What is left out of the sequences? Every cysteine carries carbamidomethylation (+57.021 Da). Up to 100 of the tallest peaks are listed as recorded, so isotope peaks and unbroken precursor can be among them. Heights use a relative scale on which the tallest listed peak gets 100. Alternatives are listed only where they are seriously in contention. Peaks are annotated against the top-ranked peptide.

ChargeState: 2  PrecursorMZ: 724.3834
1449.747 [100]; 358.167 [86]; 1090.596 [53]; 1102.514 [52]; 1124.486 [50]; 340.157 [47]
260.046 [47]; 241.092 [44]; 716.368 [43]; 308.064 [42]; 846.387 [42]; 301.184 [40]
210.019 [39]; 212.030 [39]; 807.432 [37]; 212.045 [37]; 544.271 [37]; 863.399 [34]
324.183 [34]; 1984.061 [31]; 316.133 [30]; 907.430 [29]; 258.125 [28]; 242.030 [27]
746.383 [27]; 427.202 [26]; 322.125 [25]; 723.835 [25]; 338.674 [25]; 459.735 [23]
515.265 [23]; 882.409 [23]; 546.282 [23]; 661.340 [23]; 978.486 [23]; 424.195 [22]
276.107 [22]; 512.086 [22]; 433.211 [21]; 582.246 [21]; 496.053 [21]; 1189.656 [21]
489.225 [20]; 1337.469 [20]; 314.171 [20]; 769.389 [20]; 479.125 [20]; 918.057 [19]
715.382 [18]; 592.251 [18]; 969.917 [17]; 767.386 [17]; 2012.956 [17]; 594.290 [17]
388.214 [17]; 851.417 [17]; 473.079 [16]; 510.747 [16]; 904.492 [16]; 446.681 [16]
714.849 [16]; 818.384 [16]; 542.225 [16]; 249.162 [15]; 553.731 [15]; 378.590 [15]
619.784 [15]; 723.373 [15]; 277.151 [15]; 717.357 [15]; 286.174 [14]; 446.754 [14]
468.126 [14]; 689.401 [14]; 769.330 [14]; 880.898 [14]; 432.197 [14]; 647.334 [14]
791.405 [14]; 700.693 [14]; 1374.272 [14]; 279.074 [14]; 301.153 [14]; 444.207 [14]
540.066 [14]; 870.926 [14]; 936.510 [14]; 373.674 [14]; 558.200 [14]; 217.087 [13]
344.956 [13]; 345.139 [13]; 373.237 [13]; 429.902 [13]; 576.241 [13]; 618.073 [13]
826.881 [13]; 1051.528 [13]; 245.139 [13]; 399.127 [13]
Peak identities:
ion	m/z
y_7	791.405
y_8 +I	904.492
y_10 +VS	1090.596
y_11 +V	1189.656
b_4	358.167
b_6 +VS	544.271
b_3-H2O	241.092
b_4-H2O	340.157
precursor-H2O²⁺	715.382
First choice: NGSVVSIDTSVLEK [0.90]
Molecular formula: C61H106N16O24 | Calculated mass: 1446.7566 Da | Backbone bonds with an ion: 4 of 13 | Source protein: Malate dehydrogenase, peroxisomal (MDH3, P32419) | Organism: Saccharomyces cerevisiae | Residues whose order the peaks leave open: N1-S3, V5-S6, D8-K14

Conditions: Species sampled: Saccharomyces cerevisiae. Experimental condition: material: mitochondria. The proteins underwent trypsin digestion. MS instrument: impact II. Charge deconvolution was applied to those fragments whose charge was readable.